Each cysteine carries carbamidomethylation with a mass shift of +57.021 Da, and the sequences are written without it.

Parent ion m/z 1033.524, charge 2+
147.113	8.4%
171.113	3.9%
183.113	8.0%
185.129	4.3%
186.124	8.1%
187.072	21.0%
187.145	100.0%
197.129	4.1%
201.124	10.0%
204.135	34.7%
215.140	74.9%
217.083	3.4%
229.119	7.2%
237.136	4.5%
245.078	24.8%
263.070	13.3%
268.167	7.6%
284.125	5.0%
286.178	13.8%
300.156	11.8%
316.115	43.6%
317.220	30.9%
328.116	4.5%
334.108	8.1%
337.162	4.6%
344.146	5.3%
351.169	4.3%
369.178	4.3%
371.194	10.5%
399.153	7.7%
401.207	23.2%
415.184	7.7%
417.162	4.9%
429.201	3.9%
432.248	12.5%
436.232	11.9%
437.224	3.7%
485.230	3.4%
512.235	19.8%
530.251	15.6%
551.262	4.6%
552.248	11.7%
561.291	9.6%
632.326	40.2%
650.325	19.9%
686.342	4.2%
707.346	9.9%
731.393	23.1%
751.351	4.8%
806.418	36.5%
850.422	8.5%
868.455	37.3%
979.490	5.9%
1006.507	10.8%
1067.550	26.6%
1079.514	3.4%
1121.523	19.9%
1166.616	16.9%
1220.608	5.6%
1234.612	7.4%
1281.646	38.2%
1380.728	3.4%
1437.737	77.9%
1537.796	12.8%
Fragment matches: 147.113 y_1+ +K, 204.135 y_2+ +G, 317.220 y_3+ +L, 432.248 y_4+ +D, 561.291 y_5+ +E, 632.326 y_6+ +A, 731.393 y_7+ +V, 868.455 y_8+ +H, 1067.550 y_10+ +AQ, 1166.616 y_11+ +V, 1281.646 y_12+ +D, 1380.728 y_13+ +V, 1437.737 y_14+ +G, 215.140 b_2+ +TL, 286.178 b_3+ +A, 401.207 b_4+ +D, 530.251 b_5+ +E, 686.342 b_7+ +VG, 186.124 y_2-H2O+, 979.490 y_9-NH3+, 197.129 b_2-H2O+, 268.167 b_3-H2O+, 512.235 b_5-H2O+, 187.145 a_2+, 171.113 int. VA, 185.129 int. LA, 187.072 int. AD, 201.124 int. EV-CO, 217.083 int. DE-CO, 229.119 int. EV, 237.136 int. HV, 245.078 int. DE, 300.156 int. LAD, 316.115 int. ADE, 337.162 int. AQH, 344.146 int. DEV, 371.194 int. VGVD, 415.184 int. ADEV, 429.201 int. LADE, 436.232 int. VAQH
Top hit: TLADEVGVDVAQHVAEDLGK
Reliability: 99%
Formula: C88H144N24O33; Theoretical neutral mass: 2065.0328 Da; Share of listed intensity explained: 79%; Source protein: Trifunctional enzyme subunit alpha, mitochondrial (Hadha, Q8BMS1); Taxon: Mus musculus; Observed mass: 2065.033 Da; Specificity: one end was not made by the enzyme; Order taken from the database: T1-L2, A11-Q12

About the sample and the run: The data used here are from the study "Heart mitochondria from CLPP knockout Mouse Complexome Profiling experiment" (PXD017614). The analysed material came from Mus musculus. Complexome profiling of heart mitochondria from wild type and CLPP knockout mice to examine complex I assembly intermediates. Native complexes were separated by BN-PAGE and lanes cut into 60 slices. Experimental condition: material: heart mitochondria; extract: digitonin, BN-PAGE gel slices. Protein digestion was performed with trypsin. MS/MS acquired on Q Exactive. Fragment peaks have been charge-reduced to 1+ wherever their charge could be determined.